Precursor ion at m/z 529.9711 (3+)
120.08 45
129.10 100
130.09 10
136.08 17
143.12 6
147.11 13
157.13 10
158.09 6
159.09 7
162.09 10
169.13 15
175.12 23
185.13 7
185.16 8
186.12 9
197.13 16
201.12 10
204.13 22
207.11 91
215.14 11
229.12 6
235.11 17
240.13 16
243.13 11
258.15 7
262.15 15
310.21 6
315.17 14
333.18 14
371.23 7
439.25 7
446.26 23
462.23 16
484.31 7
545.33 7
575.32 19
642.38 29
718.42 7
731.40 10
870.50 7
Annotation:
imm F: 120.08
y1-H2O: 129.10
y1-NH3: 130.09
y1: 147.11
int PV-CO: 169.13
y2-H2O: 186.12
int PV: 197.13
int VE-CO: 201.12
y2: 204.13
a2: 207.11
int LE-CO: 215.14
int VE: 229.12
b2: 235.11
int EK-H2O: 240.13
int LE: 243.13
int EK: 258.15
int PVL: 310.21
y3-H2O: 315.17
y3: 333.18
int LEK: 371.23
int IVEP: 439.25
y4: 446.26
int LEKI: 484.31
y5: 545.33
y6: 642.38
b6: 718.42
y8: 870.50
Proposed peptide: SFLEKIVEPVLEGK
Conf.: very strong
Modified residues: none
Chemical formula: C74H122N16O22
Calculated monoisotopic mass: 1586.8920 Da
Mass error: -0.3 ppm
Backbone bonds with an ion: 8 of 13
Stretches of unproven order: S1-F2, L3-I6, V7-E8

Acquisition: The sample was digested using trypsin. Instrument: Q Exactive, HCD.